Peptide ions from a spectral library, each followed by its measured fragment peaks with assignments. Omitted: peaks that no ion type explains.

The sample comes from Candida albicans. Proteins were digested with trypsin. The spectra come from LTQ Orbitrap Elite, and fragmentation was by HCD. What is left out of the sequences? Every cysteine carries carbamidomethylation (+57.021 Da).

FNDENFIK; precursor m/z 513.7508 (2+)
102.056 = 2 "immonium E"
120.082 = 100 "immonium F"
129.103 = 10 "y1-H2O"
130.087 = 8 "y1-NH3"
147.114 = 13 "y1"
230.079 = 2 "int. ND"
234.125 = 4 "a2"
244.093 = 1 "int. EN"
260.198 = 5 "y2"
262.120 = 5 "b2"
359.122 = 6 "int. NDE"
391.160 = 1 "int. ENF"
407.268 = 3 "y3"
473.165 = 2 "int. NDEN"
478.193 = 2 "a4"
506.191 = 4 "b4"
521.312 = 3 "y4"
603.205 = 2 "b5-NH3"
620.235 = 3 "b5"
650.355 = 2 "y5"
765.382 = 6 "y6"
862.400 = 5 "y7-NH3"
879.425 = 7 "y7"
Match confidence: near certain, 99%

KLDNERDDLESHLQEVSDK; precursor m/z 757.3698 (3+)
102.056 = 7 "immonium E"
110.072 = 64 "immonium H"
129.103 = 100 "y1-H2O"
130.087 = 31 "y1-NH3"
147.114 = 45 "y1"
225.098 = 7 "int. SH"
242.151 = 9 "int. LQ"
242.186 = 6 "b2"
262.141 = 21 "y2"
349.174 = 35 "y3"
448.242 = 15 "y4"
478.248 = 12 "y8++"
493.733 = 12 "b8++"
521.765 = 11 "y9++"
577.287 = 12 "y5"
614.801 = 7 "b10++"
658.308 = 7 "b11++"
705.343 = 20 "y6"
718.330 = 8 "b12-NH3++"
726.842 = 21 "b12++"
727.342 = 22 "b12++ isotope"
751.369 = 12 "precursor-H2O+++"
751.699 = 45 "precursor-NH3+++"
783.384 = 20 "b13++"
818.429 = 26 "y7"
847.420 = 11 "b14++"
903.416 = 7 "b15-NH3++"
911.936 = 20 "b15++"
955.493 = 8 "y8"
957.460 = 8 "y16++"
961.475 = 11 "b16++"
986.461 = 15 "b8"
1006.454 = 7 "y17-NH3++"
1014.964 = 18 "y17++"
1042.525 = 9 "y9"
1062.503 = 15 "b18++"
1071.512 = 17 "y18++"
1228.586 = 11 "b10"
Match confidence: near certain, 99%